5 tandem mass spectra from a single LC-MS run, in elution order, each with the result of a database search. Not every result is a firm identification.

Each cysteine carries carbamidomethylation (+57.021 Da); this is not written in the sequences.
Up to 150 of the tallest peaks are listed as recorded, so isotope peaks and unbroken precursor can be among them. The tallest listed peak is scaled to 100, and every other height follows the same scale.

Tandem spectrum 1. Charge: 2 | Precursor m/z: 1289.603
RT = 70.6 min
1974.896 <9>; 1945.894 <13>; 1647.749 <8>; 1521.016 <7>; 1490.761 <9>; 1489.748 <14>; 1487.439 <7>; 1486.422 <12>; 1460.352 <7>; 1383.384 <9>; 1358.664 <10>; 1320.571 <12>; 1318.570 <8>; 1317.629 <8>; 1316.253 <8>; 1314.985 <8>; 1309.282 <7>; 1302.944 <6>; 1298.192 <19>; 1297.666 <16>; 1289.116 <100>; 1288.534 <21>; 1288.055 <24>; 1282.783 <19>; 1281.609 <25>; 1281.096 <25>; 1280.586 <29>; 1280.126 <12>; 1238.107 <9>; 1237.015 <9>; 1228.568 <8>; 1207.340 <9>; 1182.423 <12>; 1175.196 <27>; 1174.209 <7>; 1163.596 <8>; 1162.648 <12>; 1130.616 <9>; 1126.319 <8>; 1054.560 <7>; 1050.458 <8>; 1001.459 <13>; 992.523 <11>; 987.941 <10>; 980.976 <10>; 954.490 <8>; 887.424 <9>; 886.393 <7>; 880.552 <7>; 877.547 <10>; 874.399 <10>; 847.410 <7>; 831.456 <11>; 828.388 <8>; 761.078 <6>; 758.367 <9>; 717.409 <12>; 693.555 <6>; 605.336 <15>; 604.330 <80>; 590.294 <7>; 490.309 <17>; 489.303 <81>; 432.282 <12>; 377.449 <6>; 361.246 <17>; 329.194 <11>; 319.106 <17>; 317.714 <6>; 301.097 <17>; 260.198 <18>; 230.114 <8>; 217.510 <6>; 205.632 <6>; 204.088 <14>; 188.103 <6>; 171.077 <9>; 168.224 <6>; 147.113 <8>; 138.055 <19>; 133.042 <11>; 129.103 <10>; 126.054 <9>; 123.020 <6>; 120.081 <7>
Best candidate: GTCWLNIQ[Deamidated]DNRCEVNIN[Deamidated]GATLK
Certainty: about even, 50%
Also possible: GTCWLN[Deamidated]IQDNRCEVNIN[Deamidated]GATLK, about even, 40%
Fragment assignments (first sequence):
m/z 489.303: y5
m/z 604.330: y6
m/z 1280.586: p-H2O 2+
m/z 1281.096: p-H2O 2+ isotope
m/z 1281.609: p-H2O 2+ 2nd isotope
m/z 260.198: y2
m/z 319.106: b3
m/z 301.097: b3-H2O
m/z 490.309: y5 isotope
m/z 361.246: y3
m/z 605.336: y6 isotope
m/z 1489.748: y13
m/z 717.409: y7
m/z 432.282: y4
m/z 133.042: imm(C(cam))
m/z 831.456: y8
m/z 129.103: y1-H2O
m/z 1358.664: y12-NH3
m/z 987.941: b16 2+
m/z 980.976: y17 2+
m/z 1974.896: b16
m/z 1490.761: y13 isotope
m/z 230.114: internal GAT
m/z 147.113: y1

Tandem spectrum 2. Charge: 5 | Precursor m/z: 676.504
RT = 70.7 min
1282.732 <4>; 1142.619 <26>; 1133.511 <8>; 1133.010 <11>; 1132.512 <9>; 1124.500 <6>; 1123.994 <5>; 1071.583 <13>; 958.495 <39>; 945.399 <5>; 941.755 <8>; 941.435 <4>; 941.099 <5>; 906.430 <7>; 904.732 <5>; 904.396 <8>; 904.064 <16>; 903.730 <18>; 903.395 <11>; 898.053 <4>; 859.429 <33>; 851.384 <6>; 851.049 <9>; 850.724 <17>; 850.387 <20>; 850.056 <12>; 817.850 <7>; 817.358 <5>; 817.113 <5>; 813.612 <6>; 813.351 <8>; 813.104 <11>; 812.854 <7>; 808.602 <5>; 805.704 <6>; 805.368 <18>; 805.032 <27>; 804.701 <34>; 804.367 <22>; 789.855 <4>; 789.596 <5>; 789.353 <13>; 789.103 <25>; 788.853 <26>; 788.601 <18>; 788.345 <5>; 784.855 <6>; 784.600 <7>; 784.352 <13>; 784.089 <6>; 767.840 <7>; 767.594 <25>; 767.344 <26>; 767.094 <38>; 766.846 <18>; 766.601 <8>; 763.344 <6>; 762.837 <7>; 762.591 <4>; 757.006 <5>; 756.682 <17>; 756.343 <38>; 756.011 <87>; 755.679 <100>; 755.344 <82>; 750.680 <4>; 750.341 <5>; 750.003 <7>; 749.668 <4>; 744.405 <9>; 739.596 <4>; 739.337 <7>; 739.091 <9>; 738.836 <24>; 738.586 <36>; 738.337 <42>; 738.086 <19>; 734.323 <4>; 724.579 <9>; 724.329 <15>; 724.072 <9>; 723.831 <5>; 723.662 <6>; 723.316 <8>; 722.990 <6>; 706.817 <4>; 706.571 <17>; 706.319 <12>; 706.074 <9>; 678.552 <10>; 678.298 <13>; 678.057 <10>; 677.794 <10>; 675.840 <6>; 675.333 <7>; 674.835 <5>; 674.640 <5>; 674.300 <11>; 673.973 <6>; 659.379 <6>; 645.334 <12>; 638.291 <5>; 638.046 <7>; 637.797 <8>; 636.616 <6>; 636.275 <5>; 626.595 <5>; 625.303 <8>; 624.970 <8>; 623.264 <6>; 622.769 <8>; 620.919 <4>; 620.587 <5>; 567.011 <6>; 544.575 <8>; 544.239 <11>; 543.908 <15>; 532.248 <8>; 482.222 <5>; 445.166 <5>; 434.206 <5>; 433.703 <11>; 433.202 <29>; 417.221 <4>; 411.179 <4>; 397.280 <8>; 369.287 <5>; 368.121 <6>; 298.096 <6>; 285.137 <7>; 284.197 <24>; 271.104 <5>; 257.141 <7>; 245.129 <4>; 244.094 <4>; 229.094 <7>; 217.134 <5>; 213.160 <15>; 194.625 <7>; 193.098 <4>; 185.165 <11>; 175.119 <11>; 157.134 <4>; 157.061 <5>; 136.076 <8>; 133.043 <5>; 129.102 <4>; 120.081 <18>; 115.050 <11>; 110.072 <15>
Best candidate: GGNSNGALCHFPFLYNNRN[Deamidated]YTDCTSEGRR
Certainty: less likely, 35%
Also possible: GGNSNGALCHFPFLYNN[Deamidated]RNYTDCTSEGRR, less likely, 15%; GGNSNGALCHFPFLYNNRNYTDCTSEGRR as its M+1 isotope, less likely, 15%; GGNSN[Deamidated]GALCHFPFLYNNRNYTDCTSEGRR, less likely, 15%
Fragment assignments (first sequence):
m/z 755.679: y18 3+ isotope
m/z 756.011: y18 3+ 2nd isotope
m/z 755.344: y18 3+
m/z 756.343: y18 3+ 3rd isotope
m/z 804.701: y19 3+ isotope
m/z 433.202: y7 2+
m/z 805.032: y19 3+ 2nd isotope
m/z 804.367: y19 3+
m/z 850.387: y20 3+ isotope
m/z 903.730: y21 3+ isotope
m/z 120.081: imm(F)
m/z 805.368: y19 3+ 3rd isotope
m/z 850.724: y20 3+ 2nd isotope
m/z 904.064: y21 3+ 2nd isotope
m/z 110.072: imm(H)
m/z 543.908: y13 3+
m/z 850.056: y20 3+
m/z 544.239: y13 3+ isotope
m/z 115.050: b2
m/z 1133.010: y18 2+ isotope
m/z 433.703: y7 2+ isotope
m/z 175.119: y1
m/z 903.395: y21 3+
m/z 1132.512: y18 2+
m/z 904.396: y21 3+ 3rd isotope
m/z 136.076: imm(Y)
m/z 622.769: y10 2+
m/z 1133.511: y18 2+ 2nd isotope
m/z 544.575: y13 3+ 2nd isotope
m/z 229.094: b3
m/z 194.625: y3 2+
m/z 1124.500: y18-NH3 2+ isotope
m/z 673.973: b18 3+
m/z 722.990: y17 3+
m/z 445.166: internal CHF
m/z 636.275: y15 3+
m/z 1123.994: y18-NH3 2+
m/z 482.222: internal ALCH
m/z 945.399: y15-NH3 2+
m/z 133.043: imm(C(cam))
m/z 941.099: y22 3+
m/z 434.206: y7 2+ 2nd isotope
m/z 411.179: internal LCH
m/z 941.435: y22 3+ isotope

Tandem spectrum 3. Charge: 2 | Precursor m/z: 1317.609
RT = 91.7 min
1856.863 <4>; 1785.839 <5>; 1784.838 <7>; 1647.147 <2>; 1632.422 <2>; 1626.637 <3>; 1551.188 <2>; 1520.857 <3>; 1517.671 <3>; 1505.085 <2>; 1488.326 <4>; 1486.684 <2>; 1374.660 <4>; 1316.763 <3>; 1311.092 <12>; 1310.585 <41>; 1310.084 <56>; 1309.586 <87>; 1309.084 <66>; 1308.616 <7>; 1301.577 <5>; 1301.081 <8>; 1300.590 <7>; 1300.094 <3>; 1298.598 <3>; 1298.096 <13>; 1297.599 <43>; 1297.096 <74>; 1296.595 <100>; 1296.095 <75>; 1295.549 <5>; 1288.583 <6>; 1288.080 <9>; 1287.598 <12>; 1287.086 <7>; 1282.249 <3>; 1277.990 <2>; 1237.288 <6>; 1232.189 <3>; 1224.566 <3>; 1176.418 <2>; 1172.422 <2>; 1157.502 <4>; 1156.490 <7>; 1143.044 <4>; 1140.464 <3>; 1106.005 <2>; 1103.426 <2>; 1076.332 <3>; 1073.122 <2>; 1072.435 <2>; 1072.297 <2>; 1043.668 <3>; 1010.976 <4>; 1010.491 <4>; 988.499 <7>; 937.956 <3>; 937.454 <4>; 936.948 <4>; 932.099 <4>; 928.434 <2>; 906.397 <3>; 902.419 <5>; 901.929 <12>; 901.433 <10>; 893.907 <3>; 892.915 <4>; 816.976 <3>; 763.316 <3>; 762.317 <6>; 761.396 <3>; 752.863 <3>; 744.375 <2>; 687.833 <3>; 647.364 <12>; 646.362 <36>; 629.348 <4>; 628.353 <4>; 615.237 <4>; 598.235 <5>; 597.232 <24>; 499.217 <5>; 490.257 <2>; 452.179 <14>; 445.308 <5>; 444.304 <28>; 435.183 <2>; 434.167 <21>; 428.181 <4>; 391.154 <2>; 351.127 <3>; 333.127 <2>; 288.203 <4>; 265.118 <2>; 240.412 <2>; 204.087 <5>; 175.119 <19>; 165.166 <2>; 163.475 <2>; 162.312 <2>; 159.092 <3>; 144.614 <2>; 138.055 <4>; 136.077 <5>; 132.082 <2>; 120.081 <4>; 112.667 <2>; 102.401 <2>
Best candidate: [Carbamyl]-GSYTYFAPSNEAWENLDSDIRR
Certainty: highly likely, 90%
Also possible: none found
Fragment assignments:
m/z 1309.586: p-NH3 2+ isotope
m/z 1309.084: p-NH3 2+
m/z 1310.084: p-NH3 2+ 2nd isotope
m/z 1310.585: p-NH3 2+ 3rd isotope
m/z 646.362: y5
m/z 444.304: y3
m/z 597.232: b5-H2O
m/z 434.167: b4-H2O
m/z 175.119: y1
m/z 452.179: b4
m/z 901.929: y15 2+ isotope
m/z 647.364: y5 isotope
m/z 901.433: y15 2+
m/z 988.499: y8
m/z 1308.616: p-H2O 2+
m/z 1784.838: y15-NH3
m/z 762.317: b6
m/z 445.308: y3 isotope
m/z 136.077: imm(Y)
m/z 499.217: internal PSNEA
m/z 1785.839: y15-NH3 isotope
m/z 598.235: b5-H2O isotope
m/z 615.237: b5
m/z 1010.491: y17 2+
m/z 629.348: y5-NH3
m/z 428.181: internal YTY
m/z 937.454: y16 2+ isotope
m/z 892.915: y15-NH3 2+
m/z 628.353: y5-H2O
m/z 120.081: imm(F)
m/z 936.948: y16 2+
m/z 1374.660: y11
m/z 763.316: b6 isotope
m/z 937.956: y16 2+ 2nd isotope
m/z 687.833: y11 2+
m/z 159.092: imm(W)
m/z 761.396: y6
m/z 351.127: b3
m/z 744.375: y6-NH3
m/z 1486.684: y12-NH3
m/z 928.434: y16-NH3 2+
m/z 265.118: internal YT

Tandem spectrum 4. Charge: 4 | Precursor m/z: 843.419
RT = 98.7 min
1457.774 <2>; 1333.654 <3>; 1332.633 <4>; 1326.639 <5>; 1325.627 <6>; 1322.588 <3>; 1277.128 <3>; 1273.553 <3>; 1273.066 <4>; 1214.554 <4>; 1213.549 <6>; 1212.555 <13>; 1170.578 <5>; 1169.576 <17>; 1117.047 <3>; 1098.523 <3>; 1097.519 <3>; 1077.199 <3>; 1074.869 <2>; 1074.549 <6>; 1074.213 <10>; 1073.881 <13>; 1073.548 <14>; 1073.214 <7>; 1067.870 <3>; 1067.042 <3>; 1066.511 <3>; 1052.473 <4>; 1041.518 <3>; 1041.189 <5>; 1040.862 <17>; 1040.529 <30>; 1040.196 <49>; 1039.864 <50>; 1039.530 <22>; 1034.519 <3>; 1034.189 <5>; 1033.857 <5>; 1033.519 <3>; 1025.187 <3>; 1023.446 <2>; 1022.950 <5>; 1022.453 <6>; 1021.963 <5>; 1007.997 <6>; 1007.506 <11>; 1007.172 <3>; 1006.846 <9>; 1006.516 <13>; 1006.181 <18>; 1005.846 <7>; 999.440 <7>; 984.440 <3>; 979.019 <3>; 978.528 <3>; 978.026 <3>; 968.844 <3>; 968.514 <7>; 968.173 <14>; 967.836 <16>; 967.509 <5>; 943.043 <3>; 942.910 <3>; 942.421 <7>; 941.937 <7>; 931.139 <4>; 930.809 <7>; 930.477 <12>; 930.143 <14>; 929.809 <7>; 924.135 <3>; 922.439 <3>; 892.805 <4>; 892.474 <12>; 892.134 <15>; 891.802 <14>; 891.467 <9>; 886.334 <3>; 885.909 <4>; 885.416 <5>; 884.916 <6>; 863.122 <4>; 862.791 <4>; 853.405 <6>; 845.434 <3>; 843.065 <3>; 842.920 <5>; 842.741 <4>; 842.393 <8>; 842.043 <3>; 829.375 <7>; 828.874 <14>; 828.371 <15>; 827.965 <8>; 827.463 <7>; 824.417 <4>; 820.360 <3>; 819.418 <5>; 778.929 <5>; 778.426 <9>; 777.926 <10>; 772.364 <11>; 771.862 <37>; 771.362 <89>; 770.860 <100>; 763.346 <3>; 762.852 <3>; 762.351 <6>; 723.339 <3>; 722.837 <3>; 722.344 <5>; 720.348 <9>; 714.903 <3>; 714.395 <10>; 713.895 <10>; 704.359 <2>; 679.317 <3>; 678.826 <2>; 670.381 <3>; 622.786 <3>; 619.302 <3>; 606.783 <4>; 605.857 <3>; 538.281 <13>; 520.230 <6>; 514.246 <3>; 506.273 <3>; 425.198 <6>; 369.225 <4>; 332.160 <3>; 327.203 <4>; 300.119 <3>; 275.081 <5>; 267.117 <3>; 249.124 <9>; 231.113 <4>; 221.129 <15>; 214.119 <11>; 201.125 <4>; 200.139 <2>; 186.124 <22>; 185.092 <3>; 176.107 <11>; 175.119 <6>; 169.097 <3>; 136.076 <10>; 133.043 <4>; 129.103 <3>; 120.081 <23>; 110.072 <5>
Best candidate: HGMVIPSMYNNLGLFINHYPN[Ammonia-loss]GVVTVNCAR
Certainty: more likely than not, 70%
Also possible: none found
Fragment assignments:
m/z 120.081: imm(F)
m/z 1169.576: y11
m/z 538.281: b5
m/z 1007.506: y18 2+
m/z 136.076: imm(Y)
m/z 720.348: y6
m/z 175.119: y1
m/z 853.405: b8
m/z 520.230: y4
m/z 425.198: b4
m/z 1170.578: y11 isotope
m/z 110.072: imm(H)
m/z 819.418: y7
m/z 133.043: imm(C(cam))
m/z 1332.633: y12
m/z 622.786: b11 2+
m/z 619.302: y5
m/z 679.317: b12 2+
m/z 922.439: y16 2+
m/z 704.359: b7-H2O

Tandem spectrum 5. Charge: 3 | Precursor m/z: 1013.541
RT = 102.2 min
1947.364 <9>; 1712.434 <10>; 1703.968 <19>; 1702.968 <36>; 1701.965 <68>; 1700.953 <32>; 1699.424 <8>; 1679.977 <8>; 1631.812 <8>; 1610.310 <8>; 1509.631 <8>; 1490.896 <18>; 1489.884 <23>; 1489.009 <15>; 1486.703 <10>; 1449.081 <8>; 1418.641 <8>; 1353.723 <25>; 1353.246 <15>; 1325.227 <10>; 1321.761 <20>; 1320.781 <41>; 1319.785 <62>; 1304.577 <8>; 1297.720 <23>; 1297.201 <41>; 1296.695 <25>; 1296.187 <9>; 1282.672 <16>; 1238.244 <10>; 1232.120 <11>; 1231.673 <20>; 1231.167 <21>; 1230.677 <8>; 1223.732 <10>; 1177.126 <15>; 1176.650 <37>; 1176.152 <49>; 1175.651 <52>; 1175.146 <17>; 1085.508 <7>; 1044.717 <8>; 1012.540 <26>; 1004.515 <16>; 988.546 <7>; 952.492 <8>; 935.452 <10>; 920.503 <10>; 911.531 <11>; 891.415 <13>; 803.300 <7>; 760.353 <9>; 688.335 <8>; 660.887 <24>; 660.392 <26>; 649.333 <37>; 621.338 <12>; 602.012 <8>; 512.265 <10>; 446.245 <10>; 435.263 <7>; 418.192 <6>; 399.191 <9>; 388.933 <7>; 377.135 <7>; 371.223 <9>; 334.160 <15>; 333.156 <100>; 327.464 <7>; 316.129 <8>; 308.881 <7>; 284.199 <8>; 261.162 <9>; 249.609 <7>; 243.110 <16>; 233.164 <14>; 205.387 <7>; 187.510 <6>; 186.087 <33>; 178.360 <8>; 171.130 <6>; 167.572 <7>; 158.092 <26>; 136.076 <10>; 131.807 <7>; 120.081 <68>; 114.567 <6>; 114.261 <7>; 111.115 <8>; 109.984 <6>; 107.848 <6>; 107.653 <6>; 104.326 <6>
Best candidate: NAFINQPTAELHPN[Deamidated]GLPPSYTIILLFR as its M+1 isotope
Certainty: highly likely, 90%
Also possible: none found
Fragment assignments:
m/z 333.156: b3
m/z 1701.965: y15
m/z 120.081: imm(F)
m/z 1319.785: y11
m/z 1175.651: y21 2+
m/z 1176.152: y21 2+ isotope
m/z 1320.781: y11 isotope
m/z 1297.201: y23 2+ isotope
m/z 1176.650: y21 2+ 2nd isotope
m/z 649.333: internal PTAELH
m/z 1702.968: y15 isotope
m/z 186.087: b2
m/z 660.392: y11 2+
m/z 158.092: a2
m/z 1296.695: y23 2+
m/z 1489.884: y13
m/z 1231.167: y22-NH3 2+
m/z 1231.673: y22-NH3 2+ isotope
m/z 1703.968: y15 2nd isotope
m/z 1490.896: y13 isotope
m/z 243.110: internal NQ
m/z 334.160: b3 isotope
m/z 1353.246: y24 2+
m/z 233.164: internal FI-CO
m/z 446.245: b4
m/z 136.076: imm(Y)
m/z 399.191: internal PTAE
m/z 261.162: internal FI
m/z 688.335: b6
m/z 1230.677: y22-H2O 2+
m/z 316.129: b3-NH3

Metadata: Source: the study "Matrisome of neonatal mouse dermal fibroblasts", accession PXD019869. Organism: Mus musculus. The sample: material: extracellular matrix deposited by neonatal dermal fibroblasts; genotype: wild type; extract: decellularized matrix, urea solubilized, deglycosylated, Lys-C/trypsin digest. Protease: trypsin. Spectra were acquired on LTQ Orbitrap Velos.